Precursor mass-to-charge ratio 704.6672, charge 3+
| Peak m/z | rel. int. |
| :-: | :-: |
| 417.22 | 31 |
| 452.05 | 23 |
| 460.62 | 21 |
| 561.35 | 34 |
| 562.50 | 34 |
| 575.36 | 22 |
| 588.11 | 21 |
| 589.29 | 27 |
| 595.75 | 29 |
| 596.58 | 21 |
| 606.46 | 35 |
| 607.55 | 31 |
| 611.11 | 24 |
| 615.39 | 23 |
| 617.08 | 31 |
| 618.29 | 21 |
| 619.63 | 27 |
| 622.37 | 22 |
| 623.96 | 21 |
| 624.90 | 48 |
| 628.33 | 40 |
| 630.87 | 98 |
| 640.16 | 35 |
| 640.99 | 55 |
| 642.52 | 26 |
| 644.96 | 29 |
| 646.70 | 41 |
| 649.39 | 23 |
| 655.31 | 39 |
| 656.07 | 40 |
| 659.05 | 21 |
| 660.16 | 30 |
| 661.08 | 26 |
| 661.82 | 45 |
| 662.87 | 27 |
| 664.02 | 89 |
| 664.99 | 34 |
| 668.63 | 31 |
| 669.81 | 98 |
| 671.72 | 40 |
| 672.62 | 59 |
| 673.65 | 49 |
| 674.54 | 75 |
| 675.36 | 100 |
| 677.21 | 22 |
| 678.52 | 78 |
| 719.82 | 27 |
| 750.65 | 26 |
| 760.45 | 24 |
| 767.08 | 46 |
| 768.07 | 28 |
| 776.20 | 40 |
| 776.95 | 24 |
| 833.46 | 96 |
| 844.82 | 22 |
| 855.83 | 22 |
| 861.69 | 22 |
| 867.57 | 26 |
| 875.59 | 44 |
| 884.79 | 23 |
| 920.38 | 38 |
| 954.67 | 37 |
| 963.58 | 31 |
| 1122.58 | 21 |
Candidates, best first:
  VSSASEIESTSNSPSSSSLQK - 0.90
Modified residues: none
Formula: C84H142N24O39
Calculated mass: 2110.9866 Da
Mass error: -3.2 ppm
Backbone bonds with an ion: 7 of 20
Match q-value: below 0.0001
From protein: Copper-transporting ATPase 1 (ATP7A, A0A3Q1ML70)
Measured neutral mass: 2110.980 Da
Residues whose order the peaks leave open: V1-S2, S3-A4, S5-I7, S9-S13, P14-S15, S17-K21
Assigned peaks: 561.35 is b6+ or y11++, 562.50 is y5+, 649.39 is y6+, 655.31 is y13++, 674.54 is b7+, 719.82 is y14++, 776.20 is b16++, 833.46 is y8+, 884.79 is y17++, 920.38 is y9+ or y18++, 963.58 is y19++

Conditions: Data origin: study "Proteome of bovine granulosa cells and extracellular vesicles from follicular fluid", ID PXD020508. Taxon: Bos taurus. Conditions of this sample: material: follicular fluid extracellular vesicles; setting: small antral follicles 3-6 mm; extract: SDS-PAGE 10 bands, in-gel trypsin digest. Protease used: trypsin. Instrument | LTQ Orbitrap Velos. Expect fragment mass errors of up to 0.5 m/z.